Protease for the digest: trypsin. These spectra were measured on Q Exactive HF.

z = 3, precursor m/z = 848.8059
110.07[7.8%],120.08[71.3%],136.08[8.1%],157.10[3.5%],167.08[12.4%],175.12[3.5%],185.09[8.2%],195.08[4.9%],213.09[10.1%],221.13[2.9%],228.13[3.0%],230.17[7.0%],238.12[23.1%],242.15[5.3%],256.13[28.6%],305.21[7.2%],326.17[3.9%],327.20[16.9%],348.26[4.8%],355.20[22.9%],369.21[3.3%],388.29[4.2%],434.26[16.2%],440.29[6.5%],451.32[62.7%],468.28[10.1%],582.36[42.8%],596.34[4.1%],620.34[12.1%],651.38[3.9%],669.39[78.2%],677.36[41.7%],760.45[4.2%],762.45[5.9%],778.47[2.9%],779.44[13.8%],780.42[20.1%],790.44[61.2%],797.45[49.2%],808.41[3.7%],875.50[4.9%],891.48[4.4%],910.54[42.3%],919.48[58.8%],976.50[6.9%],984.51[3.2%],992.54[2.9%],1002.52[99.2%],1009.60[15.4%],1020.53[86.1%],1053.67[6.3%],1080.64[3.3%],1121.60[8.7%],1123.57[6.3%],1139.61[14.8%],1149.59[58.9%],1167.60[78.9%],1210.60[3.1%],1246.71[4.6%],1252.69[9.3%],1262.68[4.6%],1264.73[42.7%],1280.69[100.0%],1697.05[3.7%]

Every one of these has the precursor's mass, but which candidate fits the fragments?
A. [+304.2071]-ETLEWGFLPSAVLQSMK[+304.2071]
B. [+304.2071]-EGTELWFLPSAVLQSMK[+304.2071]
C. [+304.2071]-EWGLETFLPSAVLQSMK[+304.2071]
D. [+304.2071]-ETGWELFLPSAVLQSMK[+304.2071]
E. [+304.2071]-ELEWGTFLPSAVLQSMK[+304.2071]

Chosen: C ([+304.2071]-EWGLETFLPSAVLQSMK[+304.2071]).

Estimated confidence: almost certain
Fragment matches: {"120.08": "imm. F", "157.10": "internal PS-CO", "167.08": "internal PS-H2O", "185.09": "internal PS", "238.12": "internal PSA-H2O", "242.15": "internal LQ", "256.13": "internal PSA", "305.21": "tag ion", "355.20": "internal PSAV", "369.21": "internal LPSA", "434.26": "b1+", "451.32": "y1+", "468.28": "internal PSAVL", "582.36": "y2+", "596.34": "internal PSAVLQ", "620.34": "b2+", "651.38": "y3-H2O+", "669.39": "y3+", "677.36": "b3+", "762.45": "a4+", "779.44": "y4-H2O+", "780.42": "y4-NH3+", "790.44": "b4+", "797.45": "y4+", "910.54": "y5+", "919.48": "b5+", "992.54": "a6+", "1002.52": "b6-H2O+", "1009.60": "y6+", "1020.53": "b6+", "1080.64": "y7+", "1139.61": "a7+", "1149.59": "b7-H2O+", "1167.60": "b7+", "1246.71": "y9-H2O+", "1252.69": "a8+", "1262.68": "b8-H2O+", "1264.73": "y9+", "1280.69": "b8+"}